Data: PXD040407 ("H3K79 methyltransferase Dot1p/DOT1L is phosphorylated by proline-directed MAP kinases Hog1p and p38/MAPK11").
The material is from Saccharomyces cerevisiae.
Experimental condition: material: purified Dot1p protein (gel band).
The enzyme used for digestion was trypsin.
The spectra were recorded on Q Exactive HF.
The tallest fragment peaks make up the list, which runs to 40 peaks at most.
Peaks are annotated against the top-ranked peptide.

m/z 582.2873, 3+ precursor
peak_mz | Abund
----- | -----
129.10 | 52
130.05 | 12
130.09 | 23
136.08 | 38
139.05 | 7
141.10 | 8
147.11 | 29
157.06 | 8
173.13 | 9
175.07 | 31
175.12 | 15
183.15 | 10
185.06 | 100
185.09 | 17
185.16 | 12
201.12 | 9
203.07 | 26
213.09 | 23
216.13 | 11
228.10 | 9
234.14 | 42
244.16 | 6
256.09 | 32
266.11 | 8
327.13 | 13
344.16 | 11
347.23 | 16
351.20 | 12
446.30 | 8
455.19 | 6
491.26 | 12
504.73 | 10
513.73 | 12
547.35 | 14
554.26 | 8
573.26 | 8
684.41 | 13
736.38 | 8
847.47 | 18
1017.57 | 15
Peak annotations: {"185.06": "b2-H2O", "129.10": "y1-H2O", "234.14": "y2", "136.08": "immonium Y", "256.09": "b3-H2O", "175.07": "a2", "147.11": "y1", "203.07": "b2", "130.09": "y1-NH3", "213.09": "int. PD", "847.47": "y7", "185.09": "int. PD-CO", "347.23": "y3", "1017.57": "y9", "547.35": "y5", "327.13": "int. PDN", "684.41": "y6", "491.26": "y13 3+", "216.13": "y2-H2O", "201.12": "int. TV", "173.13": "int. TV-CO", "736.38": "y13 2+", "446.30": "y4", "455.19": "int. PDNQ"}
Likeliest peptide: DSAPDNQGIYHTVISK - 99%
PTMs: none | Monoisotopic mass: 1743.8428 Da | Error: -1.5 ppm | Share of listed intensity explained: 78% | Cleavages seen: 10 of 15 | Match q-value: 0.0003 | Organism: Saccharomyces cerevisiae | Measured neutral mass: 1743.840 Da